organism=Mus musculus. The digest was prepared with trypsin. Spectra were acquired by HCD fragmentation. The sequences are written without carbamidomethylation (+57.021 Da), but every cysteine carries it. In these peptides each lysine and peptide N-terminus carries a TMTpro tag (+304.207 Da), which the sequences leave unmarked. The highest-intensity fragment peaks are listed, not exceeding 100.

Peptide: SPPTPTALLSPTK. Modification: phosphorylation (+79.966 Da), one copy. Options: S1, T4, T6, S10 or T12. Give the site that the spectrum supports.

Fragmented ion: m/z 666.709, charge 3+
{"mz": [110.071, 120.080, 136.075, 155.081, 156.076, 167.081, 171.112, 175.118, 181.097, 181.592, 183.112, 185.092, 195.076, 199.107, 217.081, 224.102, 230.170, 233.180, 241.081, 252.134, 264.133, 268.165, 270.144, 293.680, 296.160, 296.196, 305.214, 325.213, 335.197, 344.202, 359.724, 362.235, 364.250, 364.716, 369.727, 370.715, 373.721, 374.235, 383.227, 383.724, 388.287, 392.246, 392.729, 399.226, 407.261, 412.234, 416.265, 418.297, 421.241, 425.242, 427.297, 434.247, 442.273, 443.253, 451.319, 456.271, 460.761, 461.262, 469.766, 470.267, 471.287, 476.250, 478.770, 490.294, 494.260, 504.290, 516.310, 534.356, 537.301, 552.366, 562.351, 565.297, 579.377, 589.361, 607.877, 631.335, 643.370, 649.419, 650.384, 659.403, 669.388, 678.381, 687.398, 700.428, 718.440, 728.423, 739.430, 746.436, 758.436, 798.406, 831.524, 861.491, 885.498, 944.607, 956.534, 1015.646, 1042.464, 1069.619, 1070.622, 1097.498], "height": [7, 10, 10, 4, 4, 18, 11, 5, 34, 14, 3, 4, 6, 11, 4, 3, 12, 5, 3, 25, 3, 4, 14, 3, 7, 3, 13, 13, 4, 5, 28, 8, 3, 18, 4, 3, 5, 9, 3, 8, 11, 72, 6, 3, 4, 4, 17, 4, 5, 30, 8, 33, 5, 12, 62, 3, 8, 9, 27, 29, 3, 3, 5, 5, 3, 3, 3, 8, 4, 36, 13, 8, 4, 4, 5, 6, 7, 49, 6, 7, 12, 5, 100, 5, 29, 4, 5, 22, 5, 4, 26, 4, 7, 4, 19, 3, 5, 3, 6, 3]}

The modified residue is S10: SPPTPTALLS[+79.9663]PTK. When tested against y3++ at 325.213, y2 at 552.366 and y3 at 649.419, the placement at S10 holds and the placement at T12 does not. Placement on S10 fits b6 at 885.498, b7 at 956.534 and b8 at 1069.619; placement on T6 does not. A fit to b4 at 687.398, b6 at 885.498 and b7 at 956.534 is obtained with S10 and not with T4.

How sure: secure
Fragment assignments:
  687.398 b4
  392.246 b1
  451.319 y1
  649.419 y3
  552.366 y2
  181.097 int. PT-H2O
  718.440 y4-H3PO4
  359.724 y4-H3PO4++
  831.524 y5-H3PO4
  252.134 int. PTA-H2O
  956.534 b7
  416.265 y5-H3PO4++
  270.144 int. PTA
  325.213 y3++
  305.214 cleaved tag
  669.388 b4-H2O
  199.107 int. PT
  171.112 int. PT-CO
  534.356 y2-H2O
  565.297 int. PPTPTA
  296.160 int. PPT
  659.403 a4
  885.498 b6
  944.607 y6-H3PO4
  798.406 y4-H2O
  364.250 a1
  471.287 b2-H2O
  383.227 int. PTAL
  1069.619 b8
  1015.646 y7-H3PO4
  494.260 int. PPTPT